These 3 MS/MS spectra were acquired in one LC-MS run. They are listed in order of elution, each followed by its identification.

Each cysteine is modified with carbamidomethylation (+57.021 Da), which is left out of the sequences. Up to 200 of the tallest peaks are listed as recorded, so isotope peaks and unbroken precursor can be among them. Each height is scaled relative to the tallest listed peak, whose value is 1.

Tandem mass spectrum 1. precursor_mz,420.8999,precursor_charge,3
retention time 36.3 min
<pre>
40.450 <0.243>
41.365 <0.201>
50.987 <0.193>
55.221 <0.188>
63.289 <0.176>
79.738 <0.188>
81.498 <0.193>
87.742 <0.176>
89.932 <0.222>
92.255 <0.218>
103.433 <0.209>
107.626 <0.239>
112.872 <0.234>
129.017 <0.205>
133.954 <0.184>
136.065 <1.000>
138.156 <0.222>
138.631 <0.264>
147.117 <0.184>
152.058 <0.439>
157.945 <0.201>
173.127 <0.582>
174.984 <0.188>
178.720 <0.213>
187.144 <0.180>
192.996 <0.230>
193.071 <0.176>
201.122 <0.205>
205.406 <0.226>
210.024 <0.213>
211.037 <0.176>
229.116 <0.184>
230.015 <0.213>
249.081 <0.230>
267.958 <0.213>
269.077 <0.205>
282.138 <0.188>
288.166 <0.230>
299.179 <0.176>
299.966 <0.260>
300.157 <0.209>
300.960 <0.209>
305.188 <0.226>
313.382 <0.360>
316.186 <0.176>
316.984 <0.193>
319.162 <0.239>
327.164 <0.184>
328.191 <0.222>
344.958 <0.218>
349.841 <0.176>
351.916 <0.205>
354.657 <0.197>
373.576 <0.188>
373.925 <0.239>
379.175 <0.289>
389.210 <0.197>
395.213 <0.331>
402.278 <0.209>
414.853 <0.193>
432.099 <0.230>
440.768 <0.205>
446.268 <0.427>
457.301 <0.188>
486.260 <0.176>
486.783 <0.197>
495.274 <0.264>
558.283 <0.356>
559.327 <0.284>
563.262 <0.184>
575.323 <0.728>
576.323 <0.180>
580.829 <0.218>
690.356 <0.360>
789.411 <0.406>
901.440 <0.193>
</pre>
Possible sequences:
1. GTLTVVDNRTGK (very likely)
Elemental formula: C52H93N17O19
Share of listed intensity explained: 15%
Bond coverage: 5 of 11
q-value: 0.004
Fragment ions:
y5	575.323
y7	789.411
y6	690.356
y7 2+	395.213
y9 2+	495.274
y5 2+	288.166
y3	305.188
y5 13C	576.323
y9-H2O 2+	486.260

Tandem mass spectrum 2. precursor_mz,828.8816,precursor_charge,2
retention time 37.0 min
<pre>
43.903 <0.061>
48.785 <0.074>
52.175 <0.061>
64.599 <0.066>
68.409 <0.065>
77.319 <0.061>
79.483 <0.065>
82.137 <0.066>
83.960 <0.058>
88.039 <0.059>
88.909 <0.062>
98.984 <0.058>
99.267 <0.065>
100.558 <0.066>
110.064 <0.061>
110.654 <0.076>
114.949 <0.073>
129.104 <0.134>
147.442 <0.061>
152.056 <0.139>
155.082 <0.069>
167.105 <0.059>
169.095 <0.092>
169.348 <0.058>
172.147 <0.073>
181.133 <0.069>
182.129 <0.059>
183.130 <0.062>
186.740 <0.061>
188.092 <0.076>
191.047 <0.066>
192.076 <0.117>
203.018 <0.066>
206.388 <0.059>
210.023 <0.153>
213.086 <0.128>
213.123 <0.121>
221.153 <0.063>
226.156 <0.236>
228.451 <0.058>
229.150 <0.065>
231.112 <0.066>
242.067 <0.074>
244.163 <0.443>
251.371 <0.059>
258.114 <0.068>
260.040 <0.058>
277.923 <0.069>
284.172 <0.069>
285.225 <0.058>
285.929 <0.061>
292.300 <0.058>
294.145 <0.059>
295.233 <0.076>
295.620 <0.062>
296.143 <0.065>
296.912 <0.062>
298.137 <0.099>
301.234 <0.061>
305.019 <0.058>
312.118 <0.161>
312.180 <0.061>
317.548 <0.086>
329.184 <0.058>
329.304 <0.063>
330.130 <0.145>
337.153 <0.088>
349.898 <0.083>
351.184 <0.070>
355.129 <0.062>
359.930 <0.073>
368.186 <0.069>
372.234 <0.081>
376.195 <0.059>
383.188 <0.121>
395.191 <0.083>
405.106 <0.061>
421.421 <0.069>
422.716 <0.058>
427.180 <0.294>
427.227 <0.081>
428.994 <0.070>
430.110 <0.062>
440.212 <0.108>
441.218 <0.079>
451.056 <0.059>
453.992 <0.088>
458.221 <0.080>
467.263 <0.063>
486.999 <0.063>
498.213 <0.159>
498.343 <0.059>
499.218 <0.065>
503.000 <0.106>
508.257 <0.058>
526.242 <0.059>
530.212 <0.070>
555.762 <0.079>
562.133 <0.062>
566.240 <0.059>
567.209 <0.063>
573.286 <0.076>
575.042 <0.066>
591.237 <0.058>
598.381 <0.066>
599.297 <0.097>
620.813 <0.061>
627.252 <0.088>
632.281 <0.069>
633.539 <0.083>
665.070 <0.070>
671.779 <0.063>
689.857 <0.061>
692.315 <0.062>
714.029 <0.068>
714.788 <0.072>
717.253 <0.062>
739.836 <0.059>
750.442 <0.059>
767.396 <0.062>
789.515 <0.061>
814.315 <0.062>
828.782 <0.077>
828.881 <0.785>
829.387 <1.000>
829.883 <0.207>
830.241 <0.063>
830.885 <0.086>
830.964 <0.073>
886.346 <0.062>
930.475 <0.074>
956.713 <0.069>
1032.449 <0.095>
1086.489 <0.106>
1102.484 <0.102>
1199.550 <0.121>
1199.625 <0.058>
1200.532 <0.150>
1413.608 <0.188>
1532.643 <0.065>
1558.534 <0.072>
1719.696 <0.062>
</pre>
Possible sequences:
1. KAEEPAEEAEEEAPK (very likely)
Elemental formula: C69H109N17O30
Share of listed intensity explained: 27%
Bond coverage: 6 of 14
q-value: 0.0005
Fragment ions:
p 2+ 13C	829.387
p 2+	828.881
y2	244.163
y2-H2O	226.156
p 2+ 13C2	829.883
b13	1413.608
y11	1199.550
b4-H2O	440.212
y10	1102.484
b4	458.221
y5	573.286
a2	172.147
b12 2+	671.779
b2-H2O	182.129
b3	329.184

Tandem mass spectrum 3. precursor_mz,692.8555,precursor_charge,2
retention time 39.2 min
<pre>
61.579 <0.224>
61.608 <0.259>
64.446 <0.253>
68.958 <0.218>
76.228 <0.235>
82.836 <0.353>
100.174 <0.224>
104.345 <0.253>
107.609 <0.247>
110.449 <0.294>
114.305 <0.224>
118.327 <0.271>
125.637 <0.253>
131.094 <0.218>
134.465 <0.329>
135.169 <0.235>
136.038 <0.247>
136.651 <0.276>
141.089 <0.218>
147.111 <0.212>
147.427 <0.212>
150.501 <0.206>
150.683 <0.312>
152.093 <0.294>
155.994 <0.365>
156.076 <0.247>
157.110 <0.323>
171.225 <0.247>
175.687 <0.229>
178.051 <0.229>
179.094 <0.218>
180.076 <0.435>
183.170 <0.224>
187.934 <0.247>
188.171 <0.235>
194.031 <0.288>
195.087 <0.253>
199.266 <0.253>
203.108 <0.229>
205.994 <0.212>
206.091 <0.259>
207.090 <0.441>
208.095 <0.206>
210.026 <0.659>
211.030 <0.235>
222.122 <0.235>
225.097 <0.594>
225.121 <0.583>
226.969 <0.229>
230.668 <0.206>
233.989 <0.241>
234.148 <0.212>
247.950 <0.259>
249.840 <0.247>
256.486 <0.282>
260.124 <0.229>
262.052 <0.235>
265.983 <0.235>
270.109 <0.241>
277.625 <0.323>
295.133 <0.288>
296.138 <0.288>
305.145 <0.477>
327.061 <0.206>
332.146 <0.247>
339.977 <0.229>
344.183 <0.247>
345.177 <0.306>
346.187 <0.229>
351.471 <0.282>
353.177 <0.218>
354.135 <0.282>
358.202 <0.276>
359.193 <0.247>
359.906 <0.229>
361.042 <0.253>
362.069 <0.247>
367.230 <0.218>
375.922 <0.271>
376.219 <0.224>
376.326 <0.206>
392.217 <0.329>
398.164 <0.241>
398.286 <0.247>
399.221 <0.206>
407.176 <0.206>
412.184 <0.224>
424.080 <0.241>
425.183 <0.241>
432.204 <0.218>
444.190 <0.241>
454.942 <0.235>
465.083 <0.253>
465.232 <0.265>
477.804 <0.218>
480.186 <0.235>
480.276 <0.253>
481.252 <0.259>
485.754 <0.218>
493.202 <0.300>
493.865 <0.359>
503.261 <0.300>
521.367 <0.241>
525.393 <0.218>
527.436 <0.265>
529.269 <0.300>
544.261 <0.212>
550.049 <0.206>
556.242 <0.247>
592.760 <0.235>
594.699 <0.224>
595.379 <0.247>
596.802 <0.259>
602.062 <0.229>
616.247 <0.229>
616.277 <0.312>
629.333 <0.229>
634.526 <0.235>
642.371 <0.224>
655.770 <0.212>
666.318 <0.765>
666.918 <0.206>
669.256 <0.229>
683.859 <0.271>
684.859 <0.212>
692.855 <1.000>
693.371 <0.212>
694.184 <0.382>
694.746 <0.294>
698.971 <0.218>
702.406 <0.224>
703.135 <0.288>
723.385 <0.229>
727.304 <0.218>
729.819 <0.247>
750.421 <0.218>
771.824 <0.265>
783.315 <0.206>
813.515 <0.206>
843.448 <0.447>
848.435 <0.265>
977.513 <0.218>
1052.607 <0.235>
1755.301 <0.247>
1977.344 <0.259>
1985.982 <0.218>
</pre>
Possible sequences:
1. HSAEQLTELQTK (very likely)
Elemental formula: C58H97N17O22
Share of listed intensity explained: 12%
Bond coverage: 6 of 11
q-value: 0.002
Fragment ions:
p 2+	692.855
b6	666.318
b2	225.097
b2-H2O	207.090
b3	296.138
y3-H2O	358.202
p-H2O 2+	683.859
y3-NH3	359.193
b4	425.183
y3	376.219
y1	147.111

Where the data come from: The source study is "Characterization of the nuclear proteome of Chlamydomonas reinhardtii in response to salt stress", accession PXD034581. The origin of the sample is Chlamydomonas reinhardtii. Experimental condition: strain: CC-503 cw92 mt+; material: cells; extract: nuclear proteins; medium: TAP medium; time: 24 h. The proteins had been digested by trypsin. These spectra were measured on maXis.